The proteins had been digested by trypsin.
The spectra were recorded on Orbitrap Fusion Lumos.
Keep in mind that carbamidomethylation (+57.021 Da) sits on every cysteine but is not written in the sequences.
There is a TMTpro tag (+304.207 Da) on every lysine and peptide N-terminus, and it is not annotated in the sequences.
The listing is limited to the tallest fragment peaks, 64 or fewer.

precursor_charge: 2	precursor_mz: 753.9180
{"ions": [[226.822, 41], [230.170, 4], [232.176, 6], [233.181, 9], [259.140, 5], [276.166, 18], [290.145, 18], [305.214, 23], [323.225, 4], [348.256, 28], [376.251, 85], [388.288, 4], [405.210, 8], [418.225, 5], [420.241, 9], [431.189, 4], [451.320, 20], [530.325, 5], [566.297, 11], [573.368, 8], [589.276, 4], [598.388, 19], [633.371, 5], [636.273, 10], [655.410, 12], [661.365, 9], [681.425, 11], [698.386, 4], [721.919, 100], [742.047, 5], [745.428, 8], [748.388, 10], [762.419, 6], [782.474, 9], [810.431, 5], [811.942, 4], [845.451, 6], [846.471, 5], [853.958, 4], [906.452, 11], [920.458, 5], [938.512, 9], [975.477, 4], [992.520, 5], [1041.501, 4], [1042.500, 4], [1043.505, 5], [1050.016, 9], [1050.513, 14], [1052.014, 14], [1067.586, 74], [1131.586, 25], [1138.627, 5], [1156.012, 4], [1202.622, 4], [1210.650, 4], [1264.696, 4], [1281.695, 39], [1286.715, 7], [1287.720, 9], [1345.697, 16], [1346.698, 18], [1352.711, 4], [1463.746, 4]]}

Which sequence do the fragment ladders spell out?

The precursor appears at m/z 753.9180 with charge 2+; its neutral mass is 1505.821 Da.

Beginning at water plus a proton (19.018), read the y ions from the C-terminus:
y1 451.320: +432.302 = K(+304.21)
y2 598.388: +147.068 = F
y3 745.428: +147.040 = M(+15.99)
y4 846.471: +101.043 = T
y? 1131.586: +285.115 = residues left unassigned
Last y -> MH+ (whole peptide): 375.24 = A with the terminal +304.21

b series, N-terminal end first, starting from the mass of a proton (1.007):
b1 376.251: +375.244 = A with the terminal +304.21
b3 530.325: +154.074 = a gap that fits G + P (order open)
b4 661.365: +131.040 = M
b5 762.419: +101.054 = T
Step from the last b ion to MH+ less water: 726.40 = residues left unassigned

Reading, N- to C-terminus: A[gap 154.074]MTM[Oxidation]FK (unresolved stretches are given as masses).

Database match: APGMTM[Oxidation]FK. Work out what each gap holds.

Gap 154.074 -> PG (154.074)
Calculated mass 1505.823 Da; observed 1505.821 Da.

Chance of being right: 99%
Fragment ions: y1 (451.320); y2 (598.388); y3 (745.428); y4 (846.471); y7 (1131.586); y7++ (566.297); b1 (376.251); b3 (530.325); b4 (661.365); b5 (762.419); y3-CH4SO (681.425); y4-CH4SO (782.474); y7-CH4SO (1067.586); b6-CH4SO (845.451); b7-CH4SO (992.520); a1 (348.256); a4 (633.371); precursor-CH4SO++ (721.919); whole tag (305.214)